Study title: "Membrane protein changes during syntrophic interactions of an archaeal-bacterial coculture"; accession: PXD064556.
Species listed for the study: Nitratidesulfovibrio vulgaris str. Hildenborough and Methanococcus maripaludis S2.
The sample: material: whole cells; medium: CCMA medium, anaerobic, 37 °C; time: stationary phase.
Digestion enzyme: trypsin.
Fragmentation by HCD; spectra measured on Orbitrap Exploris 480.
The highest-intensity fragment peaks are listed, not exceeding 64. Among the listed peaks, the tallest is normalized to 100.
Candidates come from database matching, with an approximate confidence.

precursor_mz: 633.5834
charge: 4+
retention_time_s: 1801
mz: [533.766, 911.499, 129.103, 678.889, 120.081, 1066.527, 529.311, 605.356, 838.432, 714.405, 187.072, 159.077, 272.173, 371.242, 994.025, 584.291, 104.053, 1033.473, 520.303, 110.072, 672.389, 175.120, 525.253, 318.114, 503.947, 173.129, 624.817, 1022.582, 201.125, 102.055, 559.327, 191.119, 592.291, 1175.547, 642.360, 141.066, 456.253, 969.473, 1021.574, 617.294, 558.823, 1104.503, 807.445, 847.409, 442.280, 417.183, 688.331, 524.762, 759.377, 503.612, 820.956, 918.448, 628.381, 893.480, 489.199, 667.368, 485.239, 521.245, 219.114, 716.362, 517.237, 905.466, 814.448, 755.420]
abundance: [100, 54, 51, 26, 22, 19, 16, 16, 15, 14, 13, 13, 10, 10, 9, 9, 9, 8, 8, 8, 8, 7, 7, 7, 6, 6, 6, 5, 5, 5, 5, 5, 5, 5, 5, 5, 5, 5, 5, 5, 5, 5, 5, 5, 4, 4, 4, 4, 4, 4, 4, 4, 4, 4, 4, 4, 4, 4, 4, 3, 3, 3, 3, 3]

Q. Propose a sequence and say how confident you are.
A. GEMVKPFEDAAFGLKPGEVSAPVR - 99%

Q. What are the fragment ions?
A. 175.120 y1, 371.242 y3, 442.280 y4, 529.311 y5, 628.381 y6, 814.448 y8, 911.499 y9, 456.253 y9^2, 520.303 y10^2, 605.356 y12^2, 678.889 y13^2, 714.405 y14^2, 807.445 y16^2, 994.025 y19^2, 187.072 b2, 318.114 b3, 417.183 b4, 918.448 b8, 1033.473 b9, 517.237 b9^2, 1104.503 b10, 1175.547 b11, 893.480 y9-H2O, 1021.574 y10-H2O, 159.077 a2, 191.119 internal AF-CO, 219.114 internal AF, 489.199 internal PFED, 102.055 Imm-E, 104.053 Imm-M, 120.081 Imm-F, 1022.582 y10-H2O M+1

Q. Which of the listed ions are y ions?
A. y1, y3, y4, y5, y6, y8, y9, y10, y12, y13, y14, y16 and y19.

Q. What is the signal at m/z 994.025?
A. The signal at m/z 994.025 is annotated y19^2: the last 19 residues (PFEDAAFGLKPGEVSAPVR), charge 2+.

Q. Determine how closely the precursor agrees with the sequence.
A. +6.1 ppm, based on a calculated m/z of 633.5795.

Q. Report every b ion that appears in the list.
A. b2, b3, b4, b8, b9, b10 and b11.